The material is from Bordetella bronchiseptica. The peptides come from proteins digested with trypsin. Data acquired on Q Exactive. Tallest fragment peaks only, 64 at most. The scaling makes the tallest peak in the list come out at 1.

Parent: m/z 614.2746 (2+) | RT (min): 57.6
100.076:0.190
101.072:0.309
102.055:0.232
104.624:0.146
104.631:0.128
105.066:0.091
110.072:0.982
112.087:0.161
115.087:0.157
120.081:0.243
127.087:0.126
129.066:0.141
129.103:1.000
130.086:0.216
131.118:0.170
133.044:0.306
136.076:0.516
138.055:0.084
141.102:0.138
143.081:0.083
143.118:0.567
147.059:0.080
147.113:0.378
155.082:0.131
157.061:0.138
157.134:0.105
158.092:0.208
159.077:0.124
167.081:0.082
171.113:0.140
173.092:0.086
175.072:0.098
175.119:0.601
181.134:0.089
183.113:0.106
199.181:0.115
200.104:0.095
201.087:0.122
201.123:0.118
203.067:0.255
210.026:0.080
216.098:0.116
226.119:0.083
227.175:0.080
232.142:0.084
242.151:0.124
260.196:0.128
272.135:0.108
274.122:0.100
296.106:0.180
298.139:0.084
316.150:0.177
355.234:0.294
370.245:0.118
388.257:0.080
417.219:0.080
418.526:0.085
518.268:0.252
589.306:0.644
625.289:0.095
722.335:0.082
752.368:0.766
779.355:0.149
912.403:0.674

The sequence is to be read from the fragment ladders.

A neutral mass of 1226.535 Da follows from the precursor at m/z 614.2746 with charge 2+.

y-ion series, C-terminus onward, starting at 19.018 (water plus a proton):
y1 175.119: +156.101 = R
y3 417.219: +242.100 = a gap that fits N + Q (order open)
y4 518.268: +101.049 = T
y5 589.306: +71.038 = A
y6 752.368: +163.062 = Y
y7 912.403: +160.035 = C(+57.02)
Final y -> MH+: 315.14 = a gap that fits E + W (order open)

b ladder, starting at 1.007 for a proton, read from the N-terminus:
b2 203.067: +202.060 = a gap that fits A + M, or D + S (order open)
b3 316.150: +113.083 = L/I

These singly charged ions give only part of the sequence: <gap 202.060>LC[Carbamidomethyl]YAT<gap 242.100>R. Mass does not tell L from I, so L stands for either.

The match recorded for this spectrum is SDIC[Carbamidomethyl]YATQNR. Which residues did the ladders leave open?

- SD: calculated 202.059, observed 202.060
- QN: calculated 242.102, observed 242.100
Calculated mass 1226.535 Da; observed 1226.535 Da.

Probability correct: 99%
Marked peaks: immonium Q = 101.072; immonium R-17 = 112.087; immonium C(cam) = 133.044; immonium Y = 136.076; y(1)-17 = 158.092; a(2) = 175.072; y(1) = 175.119; b(2) = 203.067; y(2)-17 = 272.135; b(3)-18 = 298.139; b(3) = 316.150; y(3) = 417.219; y(4) = 518.268; y(5) = 589.306; y(6) = 752.368; y(7) = 912.403